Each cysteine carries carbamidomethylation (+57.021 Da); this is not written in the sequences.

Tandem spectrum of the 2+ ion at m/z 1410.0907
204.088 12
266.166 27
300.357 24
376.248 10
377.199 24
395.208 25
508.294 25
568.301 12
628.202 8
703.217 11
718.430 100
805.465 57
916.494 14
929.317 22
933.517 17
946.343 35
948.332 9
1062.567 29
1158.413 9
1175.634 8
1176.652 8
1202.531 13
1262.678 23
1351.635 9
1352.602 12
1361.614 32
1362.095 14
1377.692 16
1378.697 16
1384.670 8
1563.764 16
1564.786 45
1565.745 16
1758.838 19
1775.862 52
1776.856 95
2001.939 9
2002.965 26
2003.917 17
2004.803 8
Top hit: GFNGCDS[+79.9663]PEPDGEDSLEQSPLLEDK[+4.0251] - 0.99
Calculated monoisotopic mass: 2818.1466 Da; Error: +7.2 ppm; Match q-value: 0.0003; Protein match: Myocyte-specific enhancer factor 2D (MEF2D, Q14814); Position in protein: 92-116; Order not shown by the fragments: G1-S7, P8-E9, P10-D11, G12-E13, P20-L21, D24-K25
Peak labels:
266.166	y2
377.199	y3-H2O
395.208	y3
508.294	y4
568.301	int PLLED
718.430	y6
805.465	y7
916.494	y8-NH3
933.517	y8
946.343	b9-H3PO4
1062.567	y9
1158.413	b11-H3PO4
1175.634	y10
1262.678	y11
1377.692	y12
1378.697	y12 M+1
1563.764	y14
1758.838	y16-NH3
1775.862	y16
1776.856	y16 M+1
2001.939	y18

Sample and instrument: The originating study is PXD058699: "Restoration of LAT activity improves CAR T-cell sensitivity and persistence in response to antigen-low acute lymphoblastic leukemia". Material from Homo sapiens was analysed. Digestion: trypsin. Fragment spectra were generated by HCD and measured on Q Exactive HF-X.